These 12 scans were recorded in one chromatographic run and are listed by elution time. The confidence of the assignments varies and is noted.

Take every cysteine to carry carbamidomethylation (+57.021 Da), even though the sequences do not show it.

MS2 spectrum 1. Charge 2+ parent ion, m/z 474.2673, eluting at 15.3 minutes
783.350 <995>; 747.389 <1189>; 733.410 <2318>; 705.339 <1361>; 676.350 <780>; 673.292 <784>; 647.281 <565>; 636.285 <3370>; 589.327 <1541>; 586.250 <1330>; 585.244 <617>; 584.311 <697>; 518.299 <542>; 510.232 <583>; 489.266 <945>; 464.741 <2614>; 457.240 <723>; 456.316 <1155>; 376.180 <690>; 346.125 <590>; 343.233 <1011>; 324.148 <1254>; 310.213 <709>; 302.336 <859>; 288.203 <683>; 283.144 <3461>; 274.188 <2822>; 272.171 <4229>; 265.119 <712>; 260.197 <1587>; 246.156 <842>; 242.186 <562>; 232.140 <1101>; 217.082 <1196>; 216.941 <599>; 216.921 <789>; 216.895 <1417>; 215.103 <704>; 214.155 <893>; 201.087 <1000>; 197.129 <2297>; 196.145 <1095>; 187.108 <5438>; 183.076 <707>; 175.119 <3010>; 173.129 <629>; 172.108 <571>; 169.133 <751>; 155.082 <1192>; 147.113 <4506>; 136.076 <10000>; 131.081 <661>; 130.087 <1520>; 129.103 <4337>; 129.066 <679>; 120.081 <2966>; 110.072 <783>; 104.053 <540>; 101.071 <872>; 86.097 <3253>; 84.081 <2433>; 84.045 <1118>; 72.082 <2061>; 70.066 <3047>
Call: TLSQSKAGR
Match confidence: 0.70
Annotation:
immonium Q-NH3	84.045
immonium K-NH3	84.081
immonium L/I	86.097
immonium Q	101.071
y1	175.119
b2-H2O	197.129
y2	232.140
y5	518.299
y7	733.410

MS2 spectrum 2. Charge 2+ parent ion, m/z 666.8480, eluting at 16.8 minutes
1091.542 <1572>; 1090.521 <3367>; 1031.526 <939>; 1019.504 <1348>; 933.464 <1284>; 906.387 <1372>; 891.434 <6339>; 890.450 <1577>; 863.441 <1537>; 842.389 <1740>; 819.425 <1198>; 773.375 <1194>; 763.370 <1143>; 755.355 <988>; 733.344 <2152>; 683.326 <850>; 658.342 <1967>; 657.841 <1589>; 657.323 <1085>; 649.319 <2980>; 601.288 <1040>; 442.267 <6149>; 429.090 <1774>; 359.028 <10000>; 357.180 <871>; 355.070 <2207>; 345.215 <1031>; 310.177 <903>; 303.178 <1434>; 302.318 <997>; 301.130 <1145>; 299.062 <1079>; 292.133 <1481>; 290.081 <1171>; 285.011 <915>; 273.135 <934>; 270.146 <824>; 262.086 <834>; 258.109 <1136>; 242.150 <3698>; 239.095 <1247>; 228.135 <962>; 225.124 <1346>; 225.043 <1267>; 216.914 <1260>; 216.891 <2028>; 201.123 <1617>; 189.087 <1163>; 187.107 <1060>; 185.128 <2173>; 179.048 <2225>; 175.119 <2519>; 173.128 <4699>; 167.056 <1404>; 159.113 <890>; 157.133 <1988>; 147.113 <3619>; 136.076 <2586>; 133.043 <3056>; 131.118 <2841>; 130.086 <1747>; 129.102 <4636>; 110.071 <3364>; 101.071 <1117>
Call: RLENSYQPPTK
Match confidence: 0.90
PTMs: none | Calculated mass: 1331.6834 Da | Order taken from the database: R1-Y6, P9-T10
Annotation:
immonium Q	101.071
y1-H2O	129.102
y1-NH3	130.086
immonium Y	136.076
y1	147.113
y3	345.215
internal LEN	357.180
y4	442.267
parent-H2O++	657.841
parent-NH3++	658.342
b6	763.370
a7	863.441
b7	891.434

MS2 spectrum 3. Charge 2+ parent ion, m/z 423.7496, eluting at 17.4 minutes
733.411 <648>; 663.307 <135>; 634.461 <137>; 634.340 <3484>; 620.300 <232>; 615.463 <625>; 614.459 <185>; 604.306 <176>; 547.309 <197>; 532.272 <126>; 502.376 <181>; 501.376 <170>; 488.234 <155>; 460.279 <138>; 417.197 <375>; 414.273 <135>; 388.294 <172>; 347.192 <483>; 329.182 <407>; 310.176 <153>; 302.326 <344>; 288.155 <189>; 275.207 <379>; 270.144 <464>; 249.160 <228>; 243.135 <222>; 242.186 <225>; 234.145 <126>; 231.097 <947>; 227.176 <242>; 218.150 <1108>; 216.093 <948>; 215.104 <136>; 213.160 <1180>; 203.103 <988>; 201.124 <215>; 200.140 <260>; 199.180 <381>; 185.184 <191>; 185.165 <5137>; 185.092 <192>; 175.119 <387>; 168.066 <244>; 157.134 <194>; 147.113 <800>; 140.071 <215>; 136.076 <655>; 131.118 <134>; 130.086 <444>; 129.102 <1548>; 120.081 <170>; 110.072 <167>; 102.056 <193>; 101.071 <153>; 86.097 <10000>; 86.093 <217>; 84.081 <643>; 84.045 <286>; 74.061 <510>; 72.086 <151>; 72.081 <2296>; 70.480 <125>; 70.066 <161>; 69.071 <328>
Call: IVSSIEAK
Match confidence: 0.99
PTMs: none | Calculated mass: 845.4858 Da | Protein: 14-3-3 protein (QR46_1908, A0A132NVK0) | Residues: 65-72 | Order taken from the database: none
Annotation:
immonium V	72.081
immonium E-H2O	84.045
immonium K-NH3	84.081
immonium L/I	86.097
immonium E	102.056
y1-H2O	129.102
y1-NH3	130.086
y1	147.113
a2	185.165
y2-H2O	200.140
y2-NH3	201.124
b2	213.160
y2	218.150
internal IE	243.135
internal SSI-H2O	270.144
internal SSI	288.155
y3-H2O	329.182
y3	347.192
internal SSIE	417.197
y4	460.279
y5	547.309
y6	634.340
y7	733.411

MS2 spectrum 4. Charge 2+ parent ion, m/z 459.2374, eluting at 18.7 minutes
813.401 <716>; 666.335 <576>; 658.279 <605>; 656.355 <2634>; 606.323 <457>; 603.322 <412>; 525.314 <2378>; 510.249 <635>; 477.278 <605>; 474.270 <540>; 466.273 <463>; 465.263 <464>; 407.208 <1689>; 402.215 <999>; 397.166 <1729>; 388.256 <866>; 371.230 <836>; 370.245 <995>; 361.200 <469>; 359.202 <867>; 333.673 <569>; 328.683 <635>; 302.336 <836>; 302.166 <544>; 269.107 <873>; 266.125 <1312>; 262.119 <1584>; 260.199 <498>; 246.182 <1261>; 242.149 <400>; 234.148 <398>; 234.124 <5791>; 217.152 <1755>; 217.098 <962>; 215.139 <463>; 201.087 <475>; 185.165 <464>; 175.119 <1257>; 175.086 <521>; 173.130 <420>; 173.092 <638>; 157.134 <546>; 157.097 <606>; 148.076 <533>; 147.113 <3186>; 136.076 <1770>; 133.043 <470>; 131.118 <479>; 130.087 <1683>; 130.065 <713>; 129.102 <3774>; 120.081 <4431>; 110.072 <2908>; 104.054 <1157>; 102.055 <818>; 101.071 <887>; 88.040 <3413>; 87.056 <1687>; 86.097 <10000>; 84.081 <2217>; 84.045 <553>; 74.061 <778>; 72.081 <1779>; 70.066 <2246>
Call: NFMHQIK
Match confidence: 0.99
PTMs: none | Calculated mass: 916.4589 Da | Order taken from the database: none
Annotation:
immonium Q-NH3	84.045
immonium K-NH3	84.081
immonium L/I	86.097
a1	87.056
immonium Q	101.071
immonium M	104.054
immonium H	110.072
immonium F	120.081
y1-H2O	129.102
y1-NH3	130.087
y1	147.113
a2	234.124
internal QI	242.149
y2	260.199
b2	262.119
internal HQ	266.125
internal MH	269.107
y5++	328.683
y3-H2O	370.245
y3-NH3	371.230
y3	388.256
internal MHQ	397.166
y6++	402.215
internal MHQI	510.249
y4	525.314
y5	656.355
b5	658.279

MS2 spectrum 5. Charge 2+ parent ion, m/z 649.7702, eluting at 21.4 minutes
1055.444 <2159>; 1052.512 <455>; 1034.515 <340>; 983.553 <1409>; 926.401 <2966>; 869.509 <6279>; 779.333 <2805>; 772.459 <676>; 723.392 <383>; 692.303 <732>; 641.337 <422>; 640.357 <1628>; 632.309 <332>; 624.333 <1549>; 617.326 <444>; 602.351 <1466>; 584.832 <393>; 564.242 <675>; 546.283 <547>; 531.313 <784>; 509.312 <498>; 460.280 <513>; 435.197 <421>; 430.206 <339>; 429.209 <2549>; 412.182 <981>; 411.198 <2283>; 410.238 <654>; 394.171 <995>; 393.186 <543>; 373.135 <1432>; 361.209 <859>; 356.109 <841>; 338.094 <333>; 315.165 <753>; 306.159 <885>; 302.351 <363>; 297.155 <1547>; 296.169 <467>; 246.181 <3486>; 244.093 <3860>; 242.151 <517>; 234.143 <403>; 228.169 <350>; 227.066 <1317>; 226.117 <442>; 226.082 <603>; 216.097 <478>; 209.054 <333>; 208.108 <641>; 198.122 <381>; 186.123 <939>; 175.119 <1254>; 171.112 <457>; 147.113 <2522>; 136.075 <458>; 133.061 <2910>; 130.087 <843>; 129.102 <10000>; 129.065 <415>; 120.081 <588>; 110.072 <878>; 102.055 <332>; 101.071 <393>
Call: DQEFSQEEMR
Match confidence: 0.99
PTMs: none | Calculated mass: 1297.5245 Da | Order taken from the database: D1-Q2
Annotation:
immonium Q	101.071
immonium E	102.055
immonium F	120.081
y1	175.119
a2	216.097
b2-H2O	226.082
b2-NH3	227.066
b2	244.093
y2	306.159
b3-NH3	356.109
b3	373.135
y3	435.197
y4	564.242
y5	692.303
y6	779.333
y7	926.401
y8	1055.444
Another precursor seems to contribute: EGKNPGIAAVDVK (2+), giving y1 147.113, y2 246.181, b3 315.165, y3 361.209, b4 429.209, y5 531.313, y6 602.351, y8 772.459, y9 869.509, y10 983.553

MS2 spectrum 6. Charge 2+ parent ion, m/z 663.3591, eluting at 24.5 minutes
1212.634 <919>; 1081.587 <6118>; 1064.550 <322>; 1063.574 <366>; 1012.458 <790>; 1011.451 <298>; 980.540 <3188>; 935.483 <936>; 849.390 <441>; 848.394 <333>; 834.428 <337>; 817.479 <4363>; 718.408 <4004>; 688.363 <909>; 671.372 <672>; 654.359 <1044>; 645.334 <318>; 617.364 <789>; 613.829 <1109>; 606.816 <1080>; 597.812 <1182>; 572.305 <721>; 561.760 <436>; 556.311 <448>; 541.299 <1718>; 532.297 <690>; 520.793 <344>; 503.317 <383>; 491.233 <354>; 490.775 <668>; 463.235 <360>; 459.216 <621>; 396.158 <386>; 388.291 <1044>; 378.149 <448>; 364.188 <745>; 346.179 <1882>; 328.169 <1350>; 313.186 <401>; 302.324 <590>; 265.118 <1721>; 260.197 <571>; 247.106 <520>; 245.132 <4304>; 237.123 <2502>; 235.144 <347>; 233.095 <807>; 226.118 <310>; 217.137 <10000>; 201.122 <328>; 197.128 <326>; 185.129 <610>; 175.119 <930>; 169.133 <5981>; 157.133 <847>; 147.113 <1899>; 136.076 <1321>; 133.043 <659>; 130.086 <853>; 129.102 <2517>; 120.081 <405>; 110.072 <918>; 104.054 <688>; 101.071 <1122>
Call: IMTYVTNDKIK
Match confidence: 0.99
PTMs: none | Calculated mass: 1324.7061 Da | Order taken from the database: none
Annotation:
immonium M	104.054
y1-H2O	129.102
y1-NH3	130.086
immonium Y	136.076
y1	147.113
internal VT	201.122
a2	217.137
internal MT	233.095
internal TY-CO	237.123
b2	245.132
internal TY-H2O	247.106
y2	260.197
internal TY	265.118
b3-H2O	328.169
b3	346.179
internal TYV	364.188
internal MTY-H2O	378.149
y3	388.291
internal MTY	396.158
internal TNDK	459.216
y8++	490.775
b4-H2O	491.233
y4	503.317
y9-H2O++	532.297
y9++	541.299
y10-H2O++	597.812
y10++	606.816
y5	617.364
parent-H2O++	654.359
y6	718.408
y7	817.479
y8	980.540
y9-H2O	1063.574
y9-NH3	1064.550
y9	1081.587
y10	1212.634

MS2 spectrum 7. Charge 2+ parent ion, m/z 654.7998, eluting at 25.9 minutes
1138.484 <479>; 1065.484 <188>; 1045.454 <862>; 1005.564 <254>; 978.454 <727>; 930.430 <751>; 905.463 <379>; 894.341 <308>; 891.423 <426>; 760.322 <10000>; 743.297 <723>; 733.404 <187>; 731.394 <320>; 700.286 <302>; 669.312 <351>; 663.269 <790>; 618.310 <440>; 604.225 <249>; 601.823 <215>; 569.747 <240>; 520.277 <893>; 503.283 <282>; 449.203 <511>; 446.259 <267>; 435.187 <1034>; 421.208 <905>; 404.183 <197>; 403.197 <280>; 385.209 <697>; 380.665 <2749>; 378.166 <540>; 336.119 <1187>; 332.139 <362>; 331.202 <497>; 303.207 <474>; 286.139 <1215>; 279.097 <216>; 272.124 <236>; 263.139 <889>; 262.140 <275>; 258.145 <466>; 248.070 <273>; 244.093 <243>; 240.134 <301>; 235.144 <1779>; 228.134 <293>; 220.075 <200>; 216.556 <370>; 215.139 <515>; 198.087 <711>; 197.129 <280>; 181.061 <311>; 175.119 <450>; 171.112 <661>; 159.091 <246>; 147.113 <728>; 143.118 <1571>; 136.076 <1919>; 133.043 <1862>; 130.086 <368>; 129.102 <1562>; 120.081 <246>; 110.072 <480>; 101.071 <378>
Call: AVCSCIDQLDK
Match confidence: 0.90
PTMs: only the fixed ones | Calculated mass: 1307.5850 Da | Protein: Histidyl-tRNA synthetase/ SIR2 family (QR46_3587, A0A132NQZ8) | Residues: 626-636 | Order taken from the database: A1-V2, Q8-L9
Annotation:
immonium Q	101.071
y1-H2O	129.102
y1-NH3	130.086
immonium C(cam)	133.043
a2	143.118
y1	147.113
b2	171.112
y2	262.140
y4	503.283
y9++	569.747
y5	618.310
y6	731.394
y7	891.423
y8	978.454
y9	1138.484
Another precursor seems to contribute: VYDGIPPCCAR (2+), giving y1 175.119, b2 263.139, b3 378.166, b4 435.187, y5 663.269, y6 760.322, y8 930.430, y9 1045.454

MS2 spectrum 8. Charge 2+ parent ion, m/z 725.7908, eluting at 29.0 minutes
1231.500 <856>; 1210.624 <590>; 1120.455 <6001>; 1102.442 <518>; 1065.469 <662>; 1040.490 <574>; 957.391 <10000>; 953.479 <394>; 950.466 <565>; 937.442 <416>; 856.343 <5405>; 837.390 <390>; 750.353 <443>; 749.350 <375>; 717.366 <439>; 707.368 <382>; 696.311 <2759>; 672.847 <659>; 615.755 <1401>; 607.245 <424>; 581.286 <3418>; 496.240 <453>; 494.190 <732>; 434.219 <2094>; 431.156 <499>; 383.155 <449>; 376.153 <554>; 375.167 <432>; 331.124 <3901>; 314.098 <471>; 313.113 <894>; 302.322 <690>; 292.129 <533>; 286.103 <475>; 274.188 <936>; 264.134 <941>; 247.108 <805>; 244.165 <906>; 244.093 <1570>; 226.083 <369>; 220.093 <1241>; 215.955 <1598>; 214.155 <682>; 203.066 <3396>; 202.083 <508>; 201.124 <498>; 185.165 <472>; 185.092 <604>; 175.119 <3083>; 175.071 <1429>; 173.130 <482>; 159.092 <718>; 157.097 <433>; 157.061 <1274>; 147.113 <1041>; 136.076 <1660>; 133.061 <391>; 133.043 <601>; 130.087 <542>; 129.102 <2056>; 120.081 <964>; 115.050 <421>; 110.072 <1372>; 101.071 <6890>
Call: SDQYTCDFCVR
Match confidence: 0.99
PTMs: only the fixed ones | Calculated mass: 1449.5653 Da | Order taken from the database: S1-D2
Annotation:
immonium Q	101.071
immonium F	120.081
immonium C(cam)	133.043
immonium Y	136.076
a2	175.071
y1	175.119
b2	203.066
internal DQ	244.093
internal QY-CO	264.134
y2	274.188
internal QY	292.129
b3-H2O	313.113
b3-NH3	314.098
b3	331.124
y3	434.219
b4	494.190
y4	581.286
y9-H2O++	615.755
y5	696.311
y6	856.343
y7	957.391
y8-H2O	1102.442
y8	1120.455

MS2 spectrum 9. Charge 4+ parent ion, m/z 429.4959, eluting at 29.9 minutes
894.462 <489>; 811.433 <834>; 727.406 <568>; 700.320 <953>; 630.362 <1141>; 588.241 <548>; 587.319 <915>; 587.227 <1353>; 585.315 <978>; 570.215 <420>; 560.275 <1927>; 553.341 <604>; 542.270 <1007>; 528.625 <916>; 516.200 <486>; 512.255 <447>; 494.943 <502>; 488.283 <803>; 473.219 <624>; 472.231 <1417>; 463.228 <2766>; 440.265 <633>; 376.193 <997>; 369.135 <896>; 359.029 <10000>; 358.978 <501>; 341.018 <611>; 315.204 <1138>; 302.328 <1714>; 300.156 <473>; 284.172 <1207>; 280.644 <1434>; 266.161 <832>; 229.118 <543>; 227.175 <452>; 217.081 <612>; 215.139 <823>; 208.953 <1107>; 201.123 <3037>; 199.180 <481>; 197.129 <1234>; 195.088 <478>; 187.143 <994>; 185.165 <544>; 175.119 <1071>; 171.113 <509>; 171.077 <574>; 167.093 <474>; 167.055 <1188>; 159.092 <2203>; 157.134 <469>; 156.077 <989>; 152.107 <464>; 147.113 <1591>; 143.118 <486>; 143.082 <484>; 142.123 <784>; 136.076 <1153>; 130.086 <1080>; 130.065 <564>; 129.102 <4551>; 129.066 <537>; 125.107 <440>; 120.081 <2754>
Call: LTDIDRPLTHLVGHK
Match confidence: 0.90
PTMs: none | Calculated mass: 1713.9526 Da | Order taken from the database: L1-T2, D3-P7, L8-H10, V12-G13
Annotation:
y1-H2O	129.102
y1-NH3	130.086
y1	147.113
a2	187.143
b2-H2O	197.129
b2	215.139
y2-H2O	266.161
y2	284.172
y4	440.265
y5	553.341
b7	811.433

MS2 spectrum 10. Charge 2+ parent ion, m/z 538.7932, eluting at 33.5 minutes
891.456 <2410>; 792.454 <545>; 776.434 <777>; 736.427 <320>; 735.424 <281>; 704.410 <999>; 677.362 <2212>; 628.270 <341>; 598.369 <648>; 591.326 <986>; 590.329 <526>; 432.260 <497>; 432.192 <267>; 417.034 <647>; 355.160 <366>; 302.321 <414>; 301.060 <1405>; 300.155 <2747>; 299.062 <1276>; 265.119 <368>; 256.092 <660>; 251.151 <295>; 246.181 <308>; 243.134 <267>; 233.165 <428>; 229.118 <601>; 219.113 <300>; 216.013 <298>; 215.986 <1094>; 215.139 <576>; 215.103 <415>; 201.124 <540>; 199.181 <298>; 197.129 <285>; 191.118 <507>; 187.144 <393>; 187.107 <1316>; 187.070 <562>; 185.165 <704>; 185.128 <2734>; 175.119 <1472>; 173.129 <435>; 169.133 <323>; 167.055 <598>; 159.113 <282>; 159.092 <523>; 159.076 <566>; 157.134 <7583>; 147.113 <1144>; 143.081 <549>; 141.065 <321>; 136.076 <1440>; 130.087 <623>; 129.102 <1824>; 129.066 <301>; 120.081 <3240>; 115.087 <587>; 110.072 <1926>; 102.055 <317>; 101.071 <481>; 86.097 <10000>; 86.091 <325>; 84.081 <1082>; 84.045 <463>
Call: ALDVSGTWVK as its M+1 isotope
Match confidence: 0.90
PTMs: none | Calculated mass: 1074.5710 Da | Order taken from the database: A1-L2, G6-T7
Annotation:
immonium K-NH3	84.081
immonium L/I	86.097
y1-H2O	129.102
y1-NH3	130.087
internal GT-H2O	141.065
y1	147.113
a2	157.134
internal GT	159.076
immonium W	159.092
internal VS-CO	159.113
b2	185.128
internal VS	187.107
internal LD-CO	201.124
internal DV	215.103
internal LD	229.118
y2	246.181
b3	300.155
y3	432.260
y5	590.329
y6	677.362
y7	776.434
y8	891.456

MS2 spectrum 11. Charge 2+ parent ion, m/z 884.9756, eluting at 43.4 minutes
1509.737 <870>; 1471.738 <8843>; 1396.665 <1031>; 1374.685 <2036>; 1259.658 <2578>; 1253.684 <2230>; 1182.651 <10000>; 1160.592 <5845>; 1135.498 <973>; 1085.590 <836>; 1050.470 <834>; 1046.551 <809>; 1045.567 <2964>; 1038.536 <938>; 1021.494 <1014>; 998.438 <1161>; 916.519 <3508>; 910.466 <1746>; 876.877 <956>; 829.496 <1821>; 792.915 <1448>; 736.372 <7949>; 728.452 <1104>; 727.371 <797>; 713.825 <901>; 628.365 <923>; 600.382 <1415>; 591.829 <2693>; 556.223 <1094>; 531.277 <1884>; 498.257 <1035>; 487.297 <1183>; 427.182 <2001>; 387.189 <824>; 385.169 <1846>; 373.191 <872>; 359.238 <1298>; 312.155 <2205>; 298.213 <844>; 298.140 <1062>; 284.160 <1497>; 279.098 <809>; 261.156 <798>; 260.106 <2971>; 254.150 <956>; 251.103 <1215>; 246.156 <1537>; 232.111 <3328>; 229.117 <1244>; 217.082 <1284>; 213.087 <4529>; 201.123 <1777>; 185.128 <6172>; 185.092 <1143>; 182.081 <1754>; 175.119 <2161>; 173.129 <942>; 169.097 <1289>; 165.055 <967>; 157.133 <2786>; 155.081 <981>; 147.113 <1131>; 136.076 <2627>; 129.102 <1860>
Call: ALLPDVDESTQLQLAR
Match confidence: 0.99
PTMs: none | Calculated mass: 1767.9367 Da | Order taken from the database: A1-L2, T10-Q11
Annotation:
a2	157.133
y1	175.119
internal PD-CO	185.092
b2	185.128
internal PD	213.087
internal ES	217.082
y2	246.156
b3	298.213
internal PDV	312.155
y3	359.238
internal PDVD	427.182
y4	487.297
internal PDVDE	556.223
y5	600.382
y13-H2O++	727.371
y13++	736.372
y14++	792.915
y7	829.496
y8	916.519
y9	1045.567
y10	1160.592
y11	1259.658
y12	1374.685
y13	1471.738

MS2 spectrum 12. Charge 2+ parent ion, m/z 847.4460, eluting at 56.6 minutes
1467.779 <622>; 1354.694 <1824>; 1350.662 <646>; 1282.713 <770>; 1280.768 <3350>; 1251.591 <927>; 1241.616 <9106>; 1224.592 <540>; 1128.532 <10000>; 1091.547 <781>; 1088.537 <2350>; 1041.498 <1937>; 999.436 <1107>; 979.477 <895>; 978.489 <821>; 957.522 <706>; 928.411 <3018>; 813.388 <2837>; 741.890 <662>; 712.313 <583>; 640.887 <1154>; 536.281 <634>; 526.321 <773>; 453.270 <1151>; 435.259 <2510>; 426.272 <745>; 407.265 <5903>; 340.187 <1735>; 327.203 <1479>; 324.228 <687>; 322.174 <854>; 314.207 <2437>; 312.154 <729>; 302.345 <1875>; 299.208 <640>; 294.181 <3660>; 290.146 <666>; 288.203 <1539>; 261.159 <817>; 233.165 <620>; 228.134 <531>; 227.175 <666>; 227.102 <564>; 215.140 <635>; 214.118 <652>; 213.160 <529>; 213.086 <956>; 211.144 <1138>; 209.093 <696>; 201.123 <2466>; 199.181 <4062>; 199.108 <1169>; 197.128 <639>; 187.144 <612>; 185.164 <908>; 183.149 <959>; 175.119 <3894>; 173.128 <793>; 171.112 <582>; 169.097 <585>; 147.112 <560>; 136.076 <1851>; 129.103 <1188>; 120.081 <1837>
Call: EPLIISLDNYFVDR
Match confidence: 0.99
PTMs: none | Calculated mass: 1692.8723 Da | Protein: Uridine kinase (QR46_2673, A0A132NTD2) | Residues: 461-474 | Order taken from the database: E1-P2, N9-Y10, F11-V12
Annotation:
immonium F	120.081
immonium Y	136.076
internal IS-CO	173.128
y1	175.119
internal PL-CO	183.149
a2	199.108
internal LI-CO	199.181
internal IS	201.123
b2-H2O	209.093
internal PL	211.144
b2	227.102
internal LI	227.175
y2	290.146
internal IIS	314.207
b3-H2O	322.174
internal PLI	324.228
b3	340.187
b4-H2O	435.259
b4	453.270
y4	536.281
y6	813.388
y7	928.411
y8	1041.498
y9	1128.532
y10-NH3	1224.592
y10	1241.616
y11	1354.694
y12	1467.779

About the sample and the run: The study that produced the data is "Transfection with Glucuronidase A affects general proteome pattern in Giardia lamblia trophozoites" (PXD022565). The biological material was derived from Giardia duodenalis assemblage B. The study tests how stable transfection with a plasmid expressing a foreign gene (E. coli glucuronidase A, GusA, with a puromycin resistance marker) changes the whole proteome of Giardia lamblia WBC6 trophozoites. Untransfected and GusA-transfected trophozoites were compared by label-free shotgun proteomics with three biological replicates each and three repeat injections. Sample details: strain: WBC6; material: trophozoites; genotype: wild type (untransfected); medium: modified TYI-S-33. The proteins underwent trypsin digestion. Instrument: Q Exactive HF; fragmentation: HCD.